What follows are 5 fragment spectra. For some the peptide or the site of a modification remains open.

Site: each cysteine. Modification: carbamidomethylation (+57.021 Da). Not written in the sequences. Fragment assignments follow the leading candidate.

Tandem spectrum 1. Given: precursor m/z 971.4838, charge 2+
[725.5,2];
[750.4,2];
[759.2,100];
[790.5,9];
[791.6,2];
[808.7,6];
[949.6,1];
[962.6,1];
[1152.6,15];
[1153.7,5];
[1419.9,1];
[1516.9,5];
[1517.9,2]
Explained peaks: y6 (725.5), y14(2+) (759.2), b7 (790.5), b7 isotope (791.6), y15(2+) (808.7), y10 (1152.6), y10 isotope (1153.7), y13 (1419.9), y14 (1516.9), y14 isotope (1517.9)
Possible identities:
* YYVPPGIPTNDTSNLER[Label:13C(6)]: 90%
Theoretical neutral mass: 1940.9575 Da
Precursor error: -2.3 ppm
Explained intensity: 97%
Backbone bonds with an ion: 5 of 16
Protein match: Myosin tail region-interacting protein MTI1 (BBC1, P47068)
Protein's organism: Saccharomyces cerevisiae

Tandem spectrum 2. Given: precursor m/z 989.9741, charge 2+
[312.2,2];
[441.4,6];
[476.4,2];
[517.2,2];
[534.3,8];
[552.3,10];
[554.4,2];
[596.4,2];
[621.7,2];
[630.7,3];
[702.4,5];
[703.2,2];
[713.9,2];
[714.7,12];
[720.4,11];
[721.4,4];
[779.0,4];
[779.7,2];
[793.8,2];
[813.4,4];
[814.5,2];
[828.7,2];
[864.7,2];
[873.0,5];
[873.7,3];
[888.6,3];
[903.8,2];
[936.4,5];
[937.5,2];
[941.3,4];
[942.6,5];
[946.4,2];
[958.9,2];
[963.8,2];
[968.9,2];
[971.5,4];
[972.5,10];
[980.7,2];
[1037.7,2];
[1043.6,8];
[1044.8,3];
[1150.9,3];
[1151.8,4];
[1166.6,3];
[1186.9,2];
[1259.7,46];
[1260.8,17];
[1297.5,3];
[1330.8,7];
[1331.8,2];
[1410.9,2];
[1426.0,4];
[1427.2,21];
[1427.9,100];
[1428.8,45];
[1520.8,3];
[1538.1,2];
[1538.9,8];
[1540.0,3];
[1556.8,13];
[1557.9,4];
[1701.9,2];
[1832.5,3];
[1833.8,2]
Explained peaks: b5-H2O (534.3), b5 (552.3), b7-H2O (702.4), y12(2+) (714.7), b7 (720.4), b7 isotope (721.4), y13(2+) (779.0), y15(2+) (873.0), y16(2+) (946.4), y10 (1259.7), y10 isotope (1260.8), y11 (1330.8), y11 isotope (1331.8), y12 (1427.9), y12 isotope (1428.8), y13-H2O (1538.9), y13-H2O isotope (1540.0), y13 (1556.8), y13 isotope (1557.9)
Possible identities:
* SFGMEPAPLTEMQIYMK[Label:13C(6)]: 90%
Theoretical neutral mass: 1977.9346 Da
Precursor error: -0.5 ppm
Explained intensity: 67%
Backbone bonds with an ion: 6 of 16
Protein match: Elongator complex protein 1 (IKI3, Q06706)
Protein's organism: Saccharomyces cerevisiae

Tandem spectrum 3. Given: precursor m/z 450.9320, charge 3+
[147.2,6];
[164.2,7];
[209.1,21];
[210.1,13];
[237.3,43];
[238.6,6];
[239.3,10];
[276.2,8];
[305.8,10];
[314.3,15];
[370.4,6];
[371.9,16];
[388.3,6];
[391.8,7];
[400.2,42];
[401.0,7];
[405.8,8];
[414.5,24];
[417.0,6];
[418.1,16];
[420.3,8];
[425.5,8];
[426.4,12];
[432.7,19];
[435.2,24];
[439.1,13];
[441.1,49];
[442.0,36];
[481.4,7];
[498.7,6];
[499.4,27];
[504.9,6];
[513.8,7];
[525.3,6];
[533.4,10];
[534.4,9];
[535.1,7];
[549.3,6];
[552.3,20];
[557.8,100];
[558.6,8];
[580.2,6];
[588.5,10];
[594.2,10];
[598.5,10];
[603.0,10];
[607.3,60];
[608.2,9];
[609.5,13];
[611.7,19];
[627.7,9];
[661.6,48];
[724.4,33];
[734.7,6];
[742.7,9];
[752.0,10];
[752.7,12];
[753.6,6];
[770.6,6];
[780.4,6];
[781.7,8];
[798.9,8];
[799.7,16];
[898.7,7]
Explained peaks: b2 (237.3), y6(2+) (371.9), y7(2+) (400.2), y8-H2O(2+) (441.1), b5 (552.3), y10(2+) (557.8), y11(2+) (607.3), b6 (609.5), y5 (627.7), b7 (724.4), y6 (742.7), y7-H2O (781.7), y7 (799.7), y8 (898.7)
Possible identities:
* HVSEVGDK[Label:13C(6)]LNLK[Label:13C(6)]: 98%
Theoretical neutral mass: 1349.7706 Da
Precursor error: +2.7 ppm
Explained intensity: 43%
Backbone bonds with an ion: 6 of 11
Protein match: Serine palmitoyltransferase 2 (LCB2, P40970)
Protein's organism: Saccharomyces cerevisiae

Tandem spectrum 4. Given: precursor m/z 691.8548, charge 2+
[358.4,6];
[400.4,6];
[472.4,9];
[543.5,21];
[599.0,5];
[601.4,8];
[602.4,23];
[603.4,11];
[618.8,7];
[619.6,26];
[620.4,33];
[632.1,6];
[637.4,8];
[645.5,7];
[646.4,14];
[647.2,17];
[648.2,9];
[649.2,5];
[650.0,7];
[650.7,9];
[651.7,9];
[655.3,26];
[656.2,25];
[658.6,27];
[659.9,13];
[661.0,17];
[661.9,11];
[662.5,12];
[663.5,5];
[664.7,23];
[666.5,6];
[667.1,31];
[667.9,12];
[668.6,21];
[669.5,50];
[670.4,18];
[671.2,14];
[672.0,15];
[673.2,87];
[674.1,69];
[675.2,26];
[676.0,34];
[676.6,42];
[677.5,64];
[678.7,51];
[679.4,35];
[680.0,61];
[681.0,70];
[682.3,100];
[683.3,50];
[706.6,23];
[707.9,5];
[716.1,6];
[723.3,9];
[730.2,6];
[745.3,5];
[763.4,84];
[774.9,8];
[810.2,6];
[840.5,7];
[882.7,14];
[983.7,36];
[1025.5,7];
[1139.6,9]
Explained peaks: no assignments
Possible identities: no confident match

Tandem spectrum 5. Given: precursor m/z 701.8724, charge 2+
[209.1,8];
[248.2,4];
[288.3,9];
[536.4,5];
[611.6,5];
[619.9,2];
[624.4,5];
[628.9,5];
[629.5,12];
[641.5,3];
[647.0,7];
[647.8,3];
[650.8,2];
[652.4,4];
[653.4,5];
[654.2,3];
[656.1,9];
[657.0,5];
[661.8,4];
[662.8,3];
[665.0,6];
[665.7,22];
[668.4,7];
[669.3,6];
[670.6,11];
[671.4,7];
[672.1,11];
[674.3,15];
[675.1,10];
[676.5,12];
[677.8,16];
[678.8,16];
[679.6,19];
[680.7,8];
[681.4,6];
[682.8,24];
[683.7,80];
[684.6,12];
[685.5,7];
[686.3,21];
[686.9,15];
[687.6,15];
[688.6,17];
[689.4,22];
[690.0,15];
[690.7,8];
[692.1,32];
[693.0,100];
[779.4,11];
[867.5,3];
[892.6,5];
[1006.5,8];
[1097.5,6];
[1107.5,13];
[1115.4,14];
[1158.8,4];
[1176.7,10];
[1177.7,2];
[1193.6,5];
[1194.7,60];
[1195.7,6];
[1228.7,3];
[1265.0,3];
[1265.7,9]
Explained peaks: b2 (209.1), y4 (536.4), b6 (624.4), prec-H2O(2+) (693.0), y6 (779.4), b8 (867.5), y7 (892.6), y8 (1006.5), y9 (1107.5), y10-H2O (1176.7), y10 (1194.7), y10 isotope (1195.7), y11 (1265.7)
Possible identities:
* HASTNINELEIR[Label:13C(6)]: 99%
Theoretical neutral mass: 1401.7308 Da
Precursor error: -0.4 ppm
Explained intensity: 30%
Backbone bonds with an ion: 7 of 11
Protein match: Carbamoyl phosphate synthase arginine-specific large chain (CPA2, P03965)
Protein's organism: Saccharomyces cerevisiae

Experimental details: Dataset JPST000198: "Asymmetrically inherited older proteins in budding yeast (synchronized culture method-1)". The sample is from Saccharomyces cerevisiae. Enzyme used for proteolysis: trypsin. Spectra were acquired on LTQ Orbitrap. Expect fragment mass errors of up to 0.5 m/z.